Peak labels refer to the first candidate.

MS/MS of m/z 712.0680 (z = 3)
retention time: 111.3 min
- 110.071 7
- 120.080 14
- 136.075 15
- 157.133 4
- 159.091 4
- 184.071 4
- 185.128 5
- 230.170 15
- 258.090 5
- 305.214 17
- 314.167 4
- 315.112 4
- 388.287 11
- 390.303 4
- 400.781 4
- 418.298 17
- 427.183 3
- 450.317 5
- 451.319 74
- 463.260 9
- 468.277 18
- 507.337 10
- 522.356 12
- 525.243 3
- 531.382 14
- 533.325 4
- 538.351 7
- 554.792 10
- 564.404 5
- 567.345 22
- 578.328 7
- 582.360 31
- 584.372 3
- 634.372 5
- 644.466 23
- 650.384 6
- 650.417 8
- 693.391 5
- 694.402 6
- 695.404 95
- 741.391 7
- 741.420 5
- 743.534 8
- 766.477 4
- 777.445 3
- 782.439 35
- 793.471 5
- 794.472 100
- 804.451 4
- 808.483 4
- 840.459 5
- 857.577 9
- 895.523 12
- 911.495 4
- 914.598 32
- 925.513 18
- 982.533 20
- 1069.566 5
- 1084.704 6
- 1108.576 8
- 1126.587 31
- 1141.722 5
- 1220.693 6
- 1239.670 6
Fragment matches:
451.319,y1 +K(+304.21)
582.360,y2 +M
782.439,y4 +AE
895.523,y5 +L
468.277,b1 +(+304.21)-Y
567.345,b2 +V
695.404,b3 +Q
794.472,b4 +V
925.513,b5 +M
982.533,b6 +G
1069.566,b7 +S
1126.587,b8 +G
1239.670,b9 +L
693.391,y3-H2O
777.445,b4-NH3
1108.576,b8-H2O
766.477,a4
157.133,int. LA-CO
185.128,int. LA
136.075,imm Y
305.214,whole tag
Rank 1: (+304.21)-YVQVMGSGLLAEMK(+304.21)
Match confidence: near certain
Modifications: a TMTpro tag on the N-terminus and a TMTpro tag on K14; Chemical formula: C83[13C]14H162N18[15N]4O26S2; Calculated monoisotopic mass: 2133.1823 Da; Error: -0.1 ppm; Matched intensity: 61%; Bonds covered: 12 of 13; Source protein: F-actin-uncapping protein LRRC16A (Carmil1, Q6EDY6); Observed mass: 2133.182 Da

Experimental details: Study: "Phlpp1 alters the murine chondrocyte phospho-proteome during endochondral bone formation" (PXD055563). Species of origin: Mus musculus. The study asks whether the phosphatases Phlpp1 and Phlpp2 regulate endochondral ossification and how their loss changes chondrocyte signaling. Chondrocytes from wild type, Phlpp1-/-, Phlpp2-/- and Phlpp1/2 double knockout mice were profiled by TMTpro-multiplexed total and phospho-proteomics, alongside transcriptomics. The sample: material: chondrocytes; extract: total protein (unenriched); fraction: 04. The digest was prepared with trypsin. Instrument for these spectra: Orbitrap Fusion Lumos.